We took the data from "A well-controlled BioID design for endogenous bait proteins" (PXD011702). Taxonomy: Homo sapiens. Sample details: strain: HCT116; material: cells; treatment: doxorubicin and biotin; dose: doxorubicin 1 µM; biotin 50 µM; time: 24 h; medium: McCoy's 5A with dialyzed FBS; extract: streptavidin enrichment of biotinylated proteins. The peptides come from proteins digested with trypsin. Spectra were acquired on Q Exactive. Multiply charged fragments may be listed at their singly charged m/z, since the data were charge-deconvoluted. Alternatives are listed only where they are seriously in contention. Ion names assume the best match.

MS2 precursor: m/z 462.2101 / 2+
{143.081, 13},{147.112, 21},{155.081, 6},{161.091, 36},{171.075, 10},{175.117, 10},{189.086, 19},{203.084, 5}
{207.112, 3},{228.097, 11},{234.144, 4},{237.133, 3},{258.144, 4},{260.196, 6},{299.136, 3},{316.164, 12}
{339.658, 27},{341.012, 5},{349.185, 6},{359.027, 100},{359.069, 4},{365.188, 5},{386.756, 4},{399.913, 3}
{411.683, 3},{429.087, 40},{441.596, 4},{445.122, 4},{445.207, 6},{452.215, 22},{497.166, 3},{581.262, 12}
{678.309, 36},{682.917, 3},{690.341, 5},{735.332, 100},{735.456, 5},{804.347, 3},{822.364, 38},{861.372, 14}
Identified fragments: y_1 = 147.112; int. GP = 155.081; a_2 = 161.091; b_2-H2O = 171.075; b_2 = 189.086; b_3-H2O = 228.097; y_6++ = 339.658; y_3 = 365.188; y_8++ = 411.683; y_4 = 452.215; y_5 = 581.262; y_6 = 678.309; y_7 = 735.332; y_8-H2O = 804.347; y_8 = 822.364
Candidate: TSGPESSMK - 0.99
Mods: none | Theoretical neutral mass: 922.4066 Da | Explained intensity: 56% | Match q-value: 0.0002 | Protein match: Pogo transposable element with ZNF domain (POGZ, Q7Z3K3) | Taxon: Homo sapiens | Measured neutral mass: 922.406 Da | Residues whose order the peaks leave open: S7-M8